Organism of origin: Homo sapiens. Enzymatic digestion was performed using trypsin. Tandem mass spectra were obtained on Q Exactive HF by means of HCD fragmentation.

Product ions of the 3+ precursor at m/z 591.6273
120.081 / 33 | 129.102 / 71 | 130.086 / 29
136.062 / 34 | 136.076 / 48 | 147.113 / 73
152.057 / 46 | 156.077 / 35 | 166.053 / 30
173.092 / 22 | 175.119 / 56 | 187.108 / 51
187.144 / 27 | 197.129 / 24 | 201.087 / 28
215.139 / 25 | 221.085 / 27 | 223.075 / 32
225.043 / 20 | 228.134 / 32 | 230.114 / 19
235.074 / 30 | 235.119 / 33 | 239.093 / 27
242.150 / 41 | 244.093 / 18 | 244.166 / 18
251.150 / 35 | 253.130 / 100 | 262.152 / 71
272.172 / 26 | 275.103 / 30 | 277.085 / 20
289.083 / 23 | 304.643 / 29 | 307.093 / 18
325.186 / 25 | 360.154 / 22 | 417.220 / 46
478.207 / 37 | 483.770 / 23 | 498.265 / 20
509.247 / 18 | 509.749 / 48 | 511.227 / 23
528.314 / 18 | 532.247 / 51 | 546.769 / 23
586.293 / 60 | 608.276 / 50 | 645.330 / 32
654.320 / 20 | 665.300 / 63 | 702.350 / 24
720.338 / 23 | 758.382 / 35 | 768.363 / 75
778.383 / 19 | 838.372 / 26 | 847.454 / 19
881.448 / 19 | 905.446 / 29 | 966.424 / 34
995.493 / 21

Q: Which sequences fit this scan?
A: LHSTSQNINLGPSGNPH, confident

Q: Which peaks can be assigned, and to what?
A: 253.130 y(2); 768.363 b(7); 665.300 y(7); 608.276 y(6); 251.150 b(2); 156.077 y(1); 235.119 y(2)-H2O; 304.643 y(6) 2+; 511.227 y(5); 995.493 b(9); 654.320 b(6); 778.383 y(8); 881.448 b(8)

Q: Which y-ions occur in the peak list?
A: y1, y2, y5, y6, y7 and y8.

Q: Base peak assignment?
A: Ion: y(2). m/z: 253.130. Corresponds to the last 2 residues (PH), charge 1+.

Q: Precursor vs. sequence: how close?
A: theoretical_mz=591.6273; error=0.0 ppm.

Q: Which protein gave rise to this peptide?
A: Serine/threonine-protein kinase Sgk3 (SGK3, Q96BR1), residues 140 to 156.